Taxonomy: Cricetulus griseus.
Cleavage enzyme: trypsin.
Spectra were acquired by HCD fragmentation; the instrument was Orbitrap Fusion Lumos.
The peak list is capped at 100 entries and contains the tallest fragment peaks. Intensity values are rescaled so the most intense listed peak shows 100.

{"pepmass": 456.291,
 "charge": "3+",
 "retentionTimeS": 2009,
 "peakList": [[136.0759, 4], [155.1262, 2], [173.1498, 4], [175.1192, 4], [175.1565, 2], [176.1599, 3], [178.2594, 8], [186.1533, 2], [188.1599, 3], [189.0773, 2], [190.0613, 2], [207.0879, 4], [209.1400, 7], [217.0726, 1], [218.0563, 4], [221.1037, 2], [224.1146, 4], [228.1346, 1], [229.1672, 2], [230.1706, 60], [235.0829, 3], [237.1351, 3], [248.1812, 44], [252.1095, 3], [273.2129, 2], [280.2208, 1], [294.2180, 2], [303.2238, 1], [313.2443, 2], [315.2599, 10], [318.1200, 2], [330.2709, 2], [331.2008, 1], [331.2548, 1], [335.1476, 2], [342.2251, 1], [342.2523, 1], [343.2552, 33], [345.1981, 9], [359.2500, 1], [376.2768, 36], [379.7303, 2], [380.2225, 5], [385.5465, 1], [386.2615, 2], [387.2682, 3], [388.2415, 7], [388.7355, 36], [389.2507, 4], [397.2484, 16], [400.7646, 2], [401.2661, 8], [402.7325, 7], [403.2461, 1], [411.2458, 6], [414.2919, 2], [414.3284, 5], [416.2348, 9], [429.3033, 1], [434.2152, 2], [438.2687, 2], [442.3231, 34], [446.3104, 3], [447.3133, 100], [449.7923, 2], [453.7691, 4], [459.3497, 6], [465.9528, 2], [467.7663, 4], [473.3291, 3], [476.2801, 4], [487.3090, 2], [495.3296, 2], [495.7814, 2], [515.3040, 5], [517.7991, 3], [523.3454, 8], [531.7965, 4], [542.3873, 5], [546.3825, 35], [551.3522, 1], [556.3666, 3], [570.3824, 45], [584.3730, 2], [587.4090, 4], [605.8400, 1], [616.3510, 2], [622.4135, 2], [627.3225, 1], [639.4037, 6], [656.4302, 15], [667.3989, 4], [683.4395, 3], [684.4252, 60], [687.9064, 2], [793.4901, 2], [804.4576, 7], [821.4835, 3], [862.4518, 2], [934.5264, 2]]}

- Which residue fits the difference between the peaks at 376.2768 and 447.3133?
  Gap 71.0365: alanine (A), residue mass 71.0371.

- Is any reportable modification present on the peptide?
  Yes, specifically a TMT 6/10/11-plex tag on the N-terminus and a TMT 6/10/11-plex tag on K8.

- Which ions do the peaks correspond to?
  376.2768 [y1]; 447.3133 [y2]; 546.3825 [y3]; 683.4395 [y4]; 342.2251 [y4²⁺]; 343.2552 [b1]; 442.3231 [b2]; 570.3824 [b3]; 684.4252 [b4]; 821.4835 [b5]; 411.2458 [b5²⁺]; 359.2500 [y1-NH3]; 429.3033 [y2-H2O]; 667.3989 [b4-NH3]; 804.4576 [b5-NH3]; 402.7325 [b5-NH3²⁺]; 315.2599 [a1]; 414.3284 [a2]; 542.3873 [a3]; 656.4302 [a4]; 793.4901 [a5]; 209.1400 [int HV-CO]; 224.1146 [int NH-CO]; 228.1346 [int VQ]; 237.1351 [int HV]; 252.1095 [int NH]; 230.1706 [cleaved tag]

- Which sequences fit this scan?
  {"[+229.1629]-LVQNHVAK[+229.1629]": "very strong"}

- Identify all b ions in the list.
  b1, b2, b3, b4 and b5.

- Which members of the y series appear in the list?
  y1, y2, y3 and y4.

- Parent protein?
  Lipase maturation factor (Lmf2, A0A8C2MQ27), residues 535 to 542; the same sequence is also encoded elsewhere (other genes: 1).

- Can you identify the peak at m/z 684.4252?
  The m/z 684.4252 peak is b4, meaning the first 4 residues (LVQN), charge 1+.